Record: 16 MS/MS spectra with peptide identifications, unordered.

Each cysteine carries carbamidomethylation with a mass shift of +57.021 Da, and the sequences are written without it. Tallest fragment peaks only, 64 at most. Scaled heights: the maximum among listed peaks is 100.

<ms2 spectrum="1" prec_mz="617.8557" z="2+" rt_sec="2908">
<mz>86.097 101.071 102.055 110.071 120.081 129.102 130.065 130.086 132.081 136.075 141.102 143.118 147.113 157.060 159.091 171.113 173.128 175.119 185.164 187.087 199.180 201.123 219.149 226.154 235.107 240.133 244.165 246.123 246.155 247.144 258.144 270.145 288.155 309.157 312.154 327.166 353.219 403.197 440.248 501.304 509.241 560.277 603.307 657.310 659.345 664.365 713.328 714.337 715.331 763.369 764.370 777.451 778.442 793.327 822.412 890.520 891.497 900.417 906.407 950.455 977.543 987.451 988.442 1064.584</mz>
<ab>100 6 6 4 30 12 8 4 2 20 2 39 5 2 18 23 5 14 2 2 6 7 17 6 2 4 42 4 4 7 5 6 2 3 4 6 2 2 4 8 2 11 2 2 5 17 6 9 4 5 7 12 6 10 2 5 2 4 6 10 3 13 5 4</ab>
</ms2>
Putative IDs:
1. GLSSLLYGSIPK, firm
From protein: Tricarboxylate transport protein, mitochondrial (SLC25A1, P53007)
Taxon: Homo sapiens
Residues whose order the peaks leave open: G1-L2, S4-L5, G8-I10
Matched peaks: imm(L/I) = 86.097, y1-H2O = 129.102, y1-NH3 = 130.086, imm(Y) = 136.075, a2 = 143.118, y1 = 147.113, b2 = 171.113, int LS-CO = 173.128, int LS = 201.123, y2-H2O = 226.154, b3-H2O = 240.133, y2 = 244.165, b3 = 258.144, int LSS-H2O = 270.145, int LSS = 288.155, b4-H2O = 327.166, b5-H2O = 440.248, y5 = 501.304, y6 = 664.365, y7 = 777.451

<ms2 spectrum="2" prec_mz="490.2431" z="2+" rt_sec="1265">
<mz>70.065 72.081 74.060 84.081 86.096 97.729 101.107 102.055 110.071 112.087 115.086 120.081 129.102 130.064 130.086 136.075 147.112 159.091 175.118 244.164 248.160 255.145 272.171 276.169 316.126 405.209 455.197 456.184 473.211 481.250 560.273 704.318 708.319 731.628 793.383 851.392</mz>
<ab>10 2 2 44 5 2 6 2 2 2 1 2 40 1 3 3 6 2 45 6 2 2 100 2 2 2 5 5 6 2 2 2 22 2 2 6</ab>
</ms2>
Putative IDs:
1. KFESTDPR, good
From protein: Nuclear pore complex protein Nup93 (NUP93, Q8N1F7)
Taxon: Homo sapiens
Residues whose order the peaks leave open: S4-D6
Matched peaks: imm(P) = 70.065, imm(T) = 74.060, imm(K-NH3) = 84.081, a1 = 101.107, imm(E) = 102.055, imm(R-NH3) = 112.087, imm(F) = 120.081, y1 = 175.118, y2-NH3 = 255.145, y2 = 272.171, b2 = 276.169, b3 = 405.209, y6 = 704.318, b6 = 708.319, y7 = 851.392

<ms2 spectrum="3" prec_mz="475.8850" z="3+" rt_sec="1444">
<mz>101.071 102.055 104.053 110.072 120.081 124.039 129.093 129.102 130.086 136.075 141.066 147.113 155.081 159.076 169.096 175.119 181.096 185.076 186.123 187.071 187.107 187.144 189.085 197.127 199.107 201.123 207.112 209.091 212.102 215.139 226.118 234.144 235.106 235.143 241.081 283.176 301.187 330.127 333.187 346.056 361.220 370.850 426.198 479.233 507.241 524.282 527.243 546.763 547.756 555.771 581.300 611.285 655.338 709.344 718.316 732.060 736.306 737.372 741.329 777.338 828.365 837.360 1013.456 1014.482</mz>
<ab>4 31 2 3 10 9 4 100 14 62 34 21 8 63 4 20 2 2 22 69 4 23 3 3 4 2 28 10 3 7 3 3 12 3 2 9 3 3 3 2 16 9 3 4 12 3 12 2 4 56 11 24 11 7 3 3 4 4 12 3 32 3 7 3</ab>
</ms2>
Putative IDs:
1. GEEPGKSCGYSVR, firm
From protein: ATP-dependent RNA helicase A (DHX9, Q08211)
Taxon: Homo sapiens
Residues whose order the peaks leave open: G1-E2, G5-K6, S11-V12
Matched peaks: imm(E) = 102.055, imm(Y) = 136.075, int PG = 155.081, a2 = 159.076, int SV-H2O = 169.096, y1 = 175.119, int GK = 186.123, b2 = 187.071, int SV = 187.107, int PGK = 283.176, y3 = 361.220, y10 3+ = 370.850, y9 2+ = 507.241, y4 = 524.282, y10-H2O 2+ = 546.763, y10 2+ = 555.771, y5 = 581.300, y11-H2O 2+ = 611.285, y6 = 741.329, y7 = 828.365

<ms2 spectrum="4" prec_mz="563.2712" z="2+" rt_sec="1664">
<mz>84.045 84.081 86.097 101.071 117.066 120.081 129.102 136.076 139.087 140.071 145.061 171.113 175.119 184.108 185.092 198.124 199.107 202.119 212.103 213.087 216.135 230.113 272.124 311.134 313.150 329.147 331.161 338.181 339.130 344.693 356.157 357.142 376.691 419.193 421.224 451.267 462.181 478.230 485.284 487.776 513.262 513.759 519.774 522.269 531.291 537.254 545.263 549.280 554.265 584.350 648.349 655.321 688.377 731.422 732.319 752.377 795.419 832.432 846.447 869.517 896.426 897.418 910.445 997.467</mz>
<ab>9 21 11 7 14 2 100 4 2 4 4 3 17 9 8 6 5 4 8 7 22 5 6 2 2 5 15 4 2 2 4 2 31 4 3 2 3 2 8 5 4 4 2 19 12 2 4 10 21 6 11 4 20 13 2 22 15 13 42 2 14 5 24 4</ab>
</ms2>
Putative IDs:
1. QTGSPGM[+15.9949]IYR, firm
From protein: Isoform 2 of Voltage-gated potassium channel subunit beta-2 (KCNAB2, Q13303-2)
Taxon: Homo sapiens
Residues whose order the peaks leave open: G3-S4, G6-M7
Matched peaks: imm(Q-NH3) = 84.045, imm(L/I) = 86.097, a1 = 101.071, imm(Y) = 136.076, y1 = 175.119, a2 = 202.119, b2-H2O = 212.103, b2-NH3 = 213.087, b2 = 230.113, y2 = 338.181, y6-CH4SO 2+ = 344.693, b4-H2O = 356.157, b4-NH3 = 357.142, y6 2+ = 376.691, y3 = 451.267, precursor-H2O 2+ = 554.265, y5 = 655.321, y6-CH4SO = 688.377, y6 = 752.377, y8-CH4SO = 832.432, y8 = 896.426, y9 = 997.467

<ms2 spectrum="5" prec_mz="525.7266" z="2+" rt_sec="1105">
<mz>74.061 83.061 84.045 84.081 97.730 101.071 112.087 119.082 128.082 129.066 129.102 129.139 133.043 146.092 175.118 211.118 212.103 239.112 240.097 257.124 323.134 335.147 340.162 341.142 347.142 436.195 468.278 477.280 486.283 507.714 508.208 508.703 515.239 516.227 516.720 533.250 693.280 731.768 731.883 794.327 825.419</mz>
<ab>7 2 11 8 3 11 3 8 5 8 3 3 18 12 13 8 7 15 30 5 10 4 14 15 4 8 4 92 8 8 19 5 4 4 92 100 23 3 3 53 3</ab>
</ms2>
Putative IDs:
1. QQTCPTCR, firm
From protein: E3 ubiquitin-protein ligase synoviolin (SYVN1, Q86TM6)
Taxon: Homo sapiens
Residues whose order the peaks leave open: none
Matched peaks: imm(T) = 74.061, imm(Q-NH3) = 84.045, a1 = 101.071, imm(R-NH3) = 112.087, imm(C(cam)) = 133.043, y1 = 175.118, b2-H2O = 239.112, b2-NH3 = 240.097, b2 = 257.124, y2 = 335.147, b3-H2O = 340.162, b3-NH3 = 341.142, y5 2+ = 347.142, y3 = 436.195, y4-H2O = 515.239, y4-NH3 = 516.227, precursor-H2O 2+ = 516.720, y4 = 533.250, y5 = 693.280, y6 = 794.327

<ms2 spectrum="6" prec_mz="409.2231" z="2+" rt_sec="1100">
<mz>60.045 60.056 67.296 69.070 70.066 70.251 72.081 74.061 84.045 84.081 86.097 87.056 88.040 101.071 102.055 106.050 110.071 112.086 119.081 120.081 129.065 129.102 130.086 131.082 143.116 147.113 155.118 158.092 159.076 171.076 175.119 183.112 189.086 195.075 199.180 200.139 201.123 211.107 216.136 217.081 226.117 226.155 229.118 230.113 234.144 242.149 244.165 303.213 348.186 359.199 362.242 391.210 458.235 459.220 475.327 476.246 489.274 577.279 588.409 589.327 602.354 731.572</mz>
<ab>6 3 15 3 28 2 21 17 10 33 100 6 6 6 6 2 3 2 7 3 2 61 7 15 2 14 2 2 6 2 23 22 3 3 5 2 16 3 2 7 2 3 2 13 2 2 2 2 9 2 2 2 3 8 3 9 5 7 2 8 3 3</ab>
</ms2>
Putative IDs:
1. EVIQNSK, firm
From protein: Monofunctional C1-tetrahydrofolate synthase, mitochondrial (MTHFD1L, Q6UB35)
Taxon: Homo sapiens
Residues whose order the peaks leave open: E1-V2
Matched peaks: imm(S) = 60.045, imm(V) = 72.081, imm(E-H2O) = 84.045, imm(K-NH3) = 84.081, imm(L/I) = 86.097, imm(N) = 87.056, imm(Q) = 101.071, a1 = 102.055, y1-H2O = 129.102, y1-NH3 = 130.086, y1 = 147.113, a2 = 201.123, b2-H2O = 211.107, y2-H2O = 216.136, b2 = 229.118, y4-NH3 2+ = 230.113, y2 = 234.144, y3 = 348.186, y4-H2O = 458.235, y4-NH3 = 459.220, y4 = 476.246, y5 = 589.327

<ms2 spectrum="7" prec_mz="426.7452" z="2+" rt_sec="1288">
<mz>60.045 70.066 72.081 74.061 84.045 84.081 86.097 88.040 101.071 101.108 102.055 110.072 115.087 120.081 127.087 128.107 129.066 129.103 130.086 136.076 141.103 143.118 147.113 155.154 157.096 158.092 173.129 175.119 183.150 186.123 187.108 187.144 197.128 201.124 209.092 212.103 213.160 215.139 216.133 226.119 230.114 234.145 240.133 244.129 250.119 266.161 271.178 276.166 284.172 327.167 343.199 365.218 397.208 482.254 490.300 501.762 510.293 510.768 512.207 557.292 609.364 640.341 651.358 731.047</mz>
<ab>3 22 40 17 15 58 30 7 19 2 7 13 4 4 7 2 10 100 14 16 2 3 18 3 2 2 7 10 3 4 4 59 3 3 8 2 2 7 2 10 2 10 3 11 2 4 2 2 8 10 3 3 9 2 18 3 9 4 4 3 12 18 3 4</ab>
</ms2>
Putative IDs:
1. DKVIYSK, firm
From protein: SNW domain-containing protein 1 (SNW1, Q13573)
Taxon: Homo sapiens
Residues whose order the peaks leave open: D1-K2
Matched peaks: imm(S) = 60.045, imm(V) = 72.081, imm(K-NH3) = 84.081, imm(L/I) = 86.097, a1 = 88.040, imm(K) = 101.108, y1-H2O = 129.103, y1-NH3 = 130.086, imm(Y) = 136.076, y1 = 147.113, a2 = 216.133, b2-H2O = 226.119, y2 = 234.145, b2 = 244.129, b3 = 343.199, y3 = 397.208, y4 = 510.293, y5 = 609.364

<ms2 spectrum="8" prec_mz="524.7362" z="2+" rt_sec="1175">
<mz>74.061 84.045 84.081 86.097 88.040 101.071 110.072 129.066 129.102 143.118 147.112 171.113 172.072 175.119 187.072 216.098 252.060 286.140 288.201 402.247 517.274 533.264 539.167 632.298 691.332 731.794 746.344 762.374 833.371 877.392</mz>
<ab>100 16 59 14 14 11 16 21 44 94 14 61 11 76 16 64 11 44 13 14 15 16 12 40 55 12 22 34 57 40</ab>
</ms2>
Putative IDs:
1. TNSNDDNIR, firm
From protein: THO complex subunit 5 (THOC5, Q13769)
Taxon: Homo sapiens
Residues whose order the peaks leave open: T1-N2
Matched peaks: a1 = 74.061, imm(L/I) = 86.097, imm(D) = 88.040, y1 = 175.119, b2 = 216.098, y2 = 288.201, y3 = 402.247, y4 = 517.274, y5 = 632.298, y6 = 746.344, y7 = 833.371

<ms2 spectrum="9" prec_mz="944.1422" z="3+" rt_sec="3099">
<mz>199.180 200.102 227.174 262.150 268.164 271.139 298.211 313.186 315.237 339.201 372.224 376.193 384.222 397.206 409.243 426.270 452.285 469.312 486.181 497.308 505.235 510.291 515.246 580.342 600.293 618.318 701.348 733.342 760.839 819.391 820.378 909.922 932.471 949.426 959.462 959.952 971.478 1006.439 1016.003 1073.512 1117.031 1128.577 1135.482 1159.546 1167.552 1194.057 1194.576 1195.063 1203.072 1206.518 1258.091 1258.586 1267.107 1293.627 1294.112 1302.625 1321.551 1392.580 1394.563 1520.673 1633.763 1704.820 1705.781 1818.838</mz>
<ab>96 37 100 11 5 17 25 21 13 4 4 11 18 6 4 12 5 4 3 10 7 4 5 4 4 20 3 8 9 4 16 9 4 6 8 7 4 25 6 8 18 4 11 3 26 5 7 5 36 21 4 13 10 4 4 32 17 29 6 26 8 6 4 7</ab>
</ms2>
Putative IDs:
1. ILAQATSDLVNAIKADAEGESDLENSR, firm
From protein: Talin-1 (TLN1, Q9Y490)
Taxon: Homo sapiens
Residues whose order the peaks leave open: N11-A12, S26-R27
Matched peaks: a2 = 199.180, int AQ = 200.102, b2 = 227.174, y2 = 262.150, int AQA = 271.139, b3 = 298.211, int LAQ = 313.186, y3 = 376.193, int LAQA = 384.222, b4-NH3 = 409.243, b4 = 426.270, a5 = 469.312, b5 = 497.308, y4 = 505.235, b6-H2O = 580.342, y5 = 618.318, y6 = 733.342, y14 2+ = 760.839, y7 = 820.378, y17 2+ = 909.922, y8 = 949.426, y18 2+ = 959.462, y9 = 1006.439, y19 2+ = 1016.003, y20 2+ = 1073.512, y21 2+ = 1117.031, y10 = 1135.482, y22 2+ = 1167.552, y23-H2O 2+ = 1194.057, y23 2+ = 1203.072, y11 = 1206.518, y24-H2O 2+ = 1258.091, y24-NH3 2+ = 1258.586, y24 2+ = 1267.107, y25-NH3 2+ = 1294.112, y25 2+ = 1302.625, y12 = 1321.551, y13 = 1392.580, y14 = 1520.673, y15 = 1633.763, y17 = 1818.838

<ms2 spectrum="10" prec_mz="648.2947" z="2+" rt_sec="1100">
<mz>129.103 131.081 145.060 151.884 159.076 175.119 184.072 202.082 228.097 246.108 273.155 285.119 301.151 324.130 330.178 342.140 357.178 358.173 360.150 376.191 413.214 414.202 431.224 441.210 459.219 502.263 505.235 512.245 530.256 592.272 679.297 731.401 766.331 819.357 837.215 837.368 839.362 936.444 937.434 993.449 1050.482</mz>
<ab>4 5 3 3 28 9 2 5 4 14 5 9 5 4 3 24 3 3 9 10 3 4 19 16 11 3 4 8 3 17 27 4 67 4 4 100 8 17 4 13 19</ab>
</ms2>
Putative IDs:
1. TGSGGVASSSESNR, firm
From protein: Splicing factor 3A subunit 2 (SF3A2, Q15428)
Taxon: Homo sapiens
Residues whose order the peaks leave open: T1-G2, S12-N13
Matched peaks: a2 = 131.081, int GS = 145.060, b2 = 159.076, y1 = 175.119, int SN-H2O = 184.072, int SN = 202.082, b3-H2O = 228.097, b3 = 246.108, b4-H2O = 285.119, int SGGV = 301.151, b5-H2O = 342.140, b5 = 360.150, y3 = 376.191, a6 = 431.224, b6-H2O = 441.210, b6 = 459.219, a7 = 502.263, y4 = 505.235, b7-H2O = 512.245, b7 = 530.256, y5 = 592.272, y6 = 679.297, y7 = 766.331, y8-H2O = 819.357, y8 = 837.368, y9 = 936.444, y10 = 993.449, y11 = 1050.482

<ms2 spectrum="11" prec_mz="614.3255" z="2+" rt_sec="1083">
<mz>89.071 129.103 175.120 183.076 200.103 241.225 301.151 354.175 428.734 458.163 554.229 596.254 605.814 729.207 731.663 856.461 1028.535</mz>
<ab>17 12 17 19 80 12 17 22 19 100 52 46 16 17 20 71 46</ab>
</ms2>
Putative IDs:
1. AQTAPNKDVQR, good
From protein: Alanine--tRNA ligase, cytoplasmic (AARS1, P49588)
Taxon: Homo sapiens
Residues whose order the peaks leave open: A1-Q2, P5-Q10
Matched peaks: y1 = 175.120, b2-NH3 = 183.076, b2 = 200.103, b3 = 301.151, b4-H2O = 354.175, y7 2+ = 428.734, precursor-NH3 2+ = 605.814, y7 = 856.461, y9 = 1028.535

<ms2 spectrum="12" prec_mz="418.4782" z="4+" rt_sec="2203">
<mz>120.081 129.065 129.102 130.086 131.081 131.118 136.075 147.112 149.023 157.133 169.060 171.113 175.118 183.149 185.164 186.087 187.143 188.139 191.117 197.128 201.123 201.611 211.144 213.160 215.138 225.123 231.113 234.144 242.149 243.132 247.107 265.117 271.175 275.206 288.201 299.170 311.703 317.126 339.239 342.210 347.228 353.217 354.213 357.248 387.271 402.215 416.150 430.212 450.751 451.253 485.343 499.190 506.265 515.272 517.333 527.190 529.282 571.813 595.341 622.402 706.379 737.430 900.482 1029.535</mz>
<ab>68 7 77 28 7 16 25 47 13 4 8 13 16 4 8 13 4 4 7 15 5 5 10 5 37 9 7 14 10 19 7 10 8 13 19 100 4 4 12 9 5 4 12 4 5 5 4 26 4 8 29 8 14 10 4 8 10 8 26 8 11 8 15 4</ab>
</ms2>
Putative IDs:
1. LGQMVLEYDHPLKK, firm
From protein: Nck-associated protein 1-like (NCKAP1L, P55160)
Taxon: Homo sapiens
Residues whose order the peaks leave open: L1-G2, P11-L12
Matched peaks: y1-H2O = 129.102, y1-NH3 = 130.086, imm(Y) = 136.075, y1 = 147.112, b2 = 171.113, int PL-CO = 183.149, int VL-CO = 185.164, int GQ = 186.087, int PL = 211.144, int VL = 213.160, int LE-CO = 215.138, int LE-H2O = 225.123, int LE = 243.132, a3 = 271.175, y2 = 275.206, b3 = 299.170, y5 2+ = 311.703, int GQM = 317.126, int PLK = 339.239, a4 = 402.215, b4 = 430.212, y7 2+ = 450.751, y4 = 485.343, y8-H2O 2+ = 506.265, y8 2+ = 515.272, b5 = 529.282, y9 2+ = 571.813, y5 = 622.402, y6 = 737.430, y7 = 900.482, y8 = 1029.535

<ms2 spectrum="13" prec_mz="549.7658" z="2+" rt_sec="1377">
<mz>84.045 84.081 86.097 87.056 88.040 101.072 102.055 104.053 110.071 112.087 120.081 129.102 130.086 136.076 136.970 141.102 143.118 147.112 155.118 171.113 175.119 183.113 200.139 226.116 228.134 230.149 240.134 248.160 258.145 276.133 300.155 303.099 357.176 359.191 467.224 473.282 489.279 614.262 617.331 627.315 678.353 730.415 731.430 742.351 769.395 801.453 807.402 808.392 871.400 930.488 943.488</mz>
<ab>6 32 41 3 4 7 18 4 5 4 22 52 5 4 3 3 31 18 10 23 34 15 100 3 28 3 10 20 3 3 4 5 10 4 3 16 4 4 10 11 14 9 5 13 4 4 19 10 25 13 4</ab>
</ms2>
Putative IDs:
1. NIEKM[+15.9949]YER, firm
From protein: DNA-dependent protein kinase catalytic subunit (PRKDC, P78527)
Taxon: Homo sapiens
Residues whose order the peaks leave open: N1-I2, Y6-E7
Matched peaks: imm(E-H2O) = 84.045, imm(K-NH3) = 84.081, imm(L/I) = 86.097, a1 = 87.056, imm(E) = 102.055, imm(M) = 104.053, imm(R-NH3) = 112.087, imm(Y) = 136.076, y1 = 175.119, a2 = 200.139, b2 = 228.134, b3 = 357.176, y3 = 467.224, y4 = 614.262, y5-CH4SO = 678.353, y5 = 742.351, y6-CH4SO = 807.402, y6 = 871.400

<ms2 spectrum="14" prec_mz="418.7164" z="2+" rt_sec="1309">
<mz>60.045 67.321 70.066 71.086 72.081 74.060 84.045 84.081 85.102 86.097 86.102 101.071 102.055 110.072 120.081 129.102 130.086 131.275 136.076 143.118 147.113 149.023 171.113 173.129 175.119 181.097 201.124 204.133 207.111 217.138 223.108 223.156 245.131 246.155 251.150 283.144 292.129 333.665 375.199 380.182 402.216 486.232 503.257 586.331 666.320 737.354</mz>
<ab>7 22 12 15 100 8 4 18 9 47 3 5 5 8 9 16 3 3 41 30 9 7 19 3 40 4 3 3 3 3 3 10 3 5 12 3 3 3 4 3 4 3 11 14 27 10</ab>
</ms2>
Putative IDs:
1. VAYQEAR, firm
From protein: Nuclear pore membrane glycoprotein 210 (NUP210, Q8TEM1)
Taxon: Homo sapiens
Residues whose order the peaks leave open: none
Matched peaks: imm(V) = 72.081, imm(E-H2O) = 84.045, imm(Q) = 101.071, imm(E) = 102.055, imm(Y) = 136.076, a2 = 143.118, b2 = 171.113, y1 = 175.119, y2 = 246.155, int YQ = 292.129, y5 2+ = 333.665, y3 = 375.199, y4-NH3 = 486.232, y4 = 503.257, y5 = 666.320, y6 = 737.354

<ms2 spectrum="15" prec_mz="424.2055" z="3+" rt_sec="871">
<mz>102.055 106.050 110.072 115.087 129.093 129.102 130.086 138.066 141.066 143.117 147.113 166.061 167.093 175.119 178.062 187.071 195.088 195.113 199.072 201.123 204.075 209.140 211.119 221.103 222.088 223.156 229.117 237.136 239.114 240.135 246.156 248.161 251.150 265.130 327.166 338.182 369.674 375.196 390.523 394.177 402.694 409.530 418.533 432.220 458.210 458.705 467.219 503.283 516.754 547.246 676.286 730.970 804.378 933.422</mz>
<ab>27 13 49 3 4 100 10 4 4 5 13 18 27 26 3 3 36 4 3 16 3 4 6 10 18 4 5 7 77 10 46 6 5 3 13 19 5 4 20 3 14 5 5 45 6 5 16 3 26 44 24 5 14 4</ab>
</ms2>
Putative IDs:
1. THVEKEDGEAR, firm
From protein: SNW domain-containing protein 1 (SNW1, Q13573)
Taxon: Homo sapiens
Residues whose order the peaks leave open: none
Matched peaks: imm(E) = 102.055, imm(H) = 110.072, y1 = 175.119, int GE = 187.071, int VE-CO = 201.123, int HV-CO = 209.140, a2 = 211.119, b2-H2O = 221.103, int VE = 229.117, int HV = 237.136, b2 = 239.114, y2 = 246.156, b3 = 338.182, y3 = 375.196, y10 3+ = 390.523, y7-NH3 2+ = 394.177, y7 2+ = 402.694, precursor-NH3 3+ = 418.533, y4 = 432.220, y8-H2O 2+ = 458.210, y8-NH3 2+ = 458.705, b4 = 467.219, y9 2+ = 516.754, y5 = 547.246, y6 = 676.286, y7 = 804.378, y8 = 933.422

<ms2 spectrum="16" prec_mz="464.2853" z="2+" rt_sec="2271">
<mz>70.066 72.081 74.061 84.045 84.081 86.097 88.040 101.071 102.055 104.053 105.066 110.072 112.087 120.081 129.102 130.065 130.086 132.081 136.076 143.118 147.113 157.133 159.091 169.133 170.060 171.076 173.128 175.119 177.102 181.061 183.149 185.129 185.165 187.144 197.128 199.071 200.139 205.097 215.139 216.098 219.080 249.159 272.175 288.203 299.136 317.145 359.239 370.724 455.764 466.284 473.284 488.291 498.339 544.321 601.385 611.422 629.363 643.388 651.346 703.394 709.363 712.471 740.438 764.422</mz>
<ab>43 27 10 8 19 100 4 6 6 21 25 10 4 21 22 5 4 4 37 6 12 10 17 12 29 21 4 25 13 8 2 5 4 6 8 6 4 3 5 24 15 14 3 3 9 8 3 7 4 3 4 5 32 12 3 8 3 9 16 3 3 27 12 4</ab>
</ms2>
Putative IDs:
1. SQTLPIIR, firm
From protein: Dedicator of cytokinesis protein 10 (DOCK10, Q96BY6)
Taxon: Homo sapiens
Residues whose order the peaks leave open: S1-Q2, P5-I6
Matched peaks: imm(P) = 70.066, imm(T) = 74.061, imm(Q-NH3) = 84.045, imm(L/I) = 86.097, imm(Q) = 101.071, imm(R-NH3) = 112.087, y1 = 175.119, b2-NH3 = 199.071, b2 = 216.098, y2 = 288.203, b3-H2O = 299.136, b3 = 317.145, y4 = 498.339, y5 = 611.422, y6 = 712.471

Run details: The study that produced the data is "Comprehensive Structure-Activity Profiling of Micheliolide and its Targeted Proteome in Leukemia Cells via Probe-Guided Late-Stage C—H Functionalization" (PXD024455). Taxon: Homo sapiens. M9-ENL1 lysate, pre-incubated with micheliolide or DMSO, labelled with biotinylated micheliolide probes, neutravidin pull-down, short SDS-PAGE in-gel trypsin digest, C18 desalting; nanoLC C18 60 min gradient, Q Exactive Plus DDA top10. The sample: strain: M9-ENL1; material: cell lysate; extract: neutravidin pull-down with biotinylated micheliolide probe. Digestion: trypsin. Note that the data were acquired on Q Exactive Plus with HCD fragmentation.